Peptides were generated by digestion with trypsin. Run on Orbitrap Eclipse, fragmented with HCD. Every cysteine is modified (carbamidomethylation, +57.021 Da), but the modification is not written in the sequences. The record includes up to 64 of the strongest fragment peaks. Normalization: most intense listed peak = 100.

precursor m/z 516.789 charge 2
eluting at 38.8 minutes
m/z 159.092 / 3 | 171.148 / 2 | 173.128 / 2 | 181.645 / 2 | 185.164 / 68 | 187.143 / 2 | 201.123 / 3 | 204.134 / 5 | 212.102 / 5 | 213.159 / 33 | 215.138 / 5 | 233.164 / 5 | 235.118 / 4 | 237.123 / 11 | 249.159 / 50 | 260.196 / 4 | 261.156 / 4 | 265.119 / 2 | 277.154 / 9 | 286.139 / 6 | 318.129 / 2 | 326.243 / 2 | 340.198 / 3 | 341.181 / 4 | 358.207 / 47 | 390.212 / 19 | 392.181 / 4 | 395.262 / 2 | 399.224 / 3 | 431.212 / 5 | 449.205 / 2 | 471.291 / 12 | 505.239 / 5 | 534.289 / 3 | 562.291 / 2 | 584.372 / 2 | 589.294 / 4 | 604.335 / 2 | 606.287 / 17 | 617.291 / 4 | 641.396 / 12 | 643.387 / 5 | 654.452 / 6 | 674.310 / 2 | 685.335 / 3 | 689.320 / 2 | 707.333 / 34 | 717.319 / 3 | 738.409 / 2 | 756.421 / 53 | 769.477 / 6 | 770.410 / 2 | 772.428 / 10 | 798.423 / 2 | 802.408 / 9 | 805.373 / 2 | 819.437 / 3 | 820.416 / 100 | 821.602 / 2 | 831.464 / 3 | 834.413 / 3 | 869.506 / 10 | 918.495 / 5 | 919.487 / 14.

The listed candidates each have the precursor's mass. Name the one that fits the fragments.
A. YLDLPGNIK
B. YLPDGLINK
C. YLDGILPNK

Option C: YLDGILPNK. Tally of matched b and y ions: 6 for A, 5 for B and 12 for C.

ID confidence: 99%
What each peak is: 756.421 y7, 249.159 a2, 358.207 y3, 641.396 y6, 471.291 y4, 869.506 y8, 772.428 b7, 277.154 b2, 286.139 int(LDG), 341.181 y3-NH3, 261.156 y2, 392.181 b3, 340.198 y3-H2O, 534.289 a5, 399.224 int(LDGI), 738.409 y7-H2O, 449.205 b4, 562.291 b5, 584.372 y5
Likely interfering peptide: LVLTTDWGK [z=2] - 204.134 y2, 213.159 b2, 326.243 b3, 390.212 y3, 505.239 y4, 606.287 y5, 707.333 y6, 820.416 y7, 919.487 y8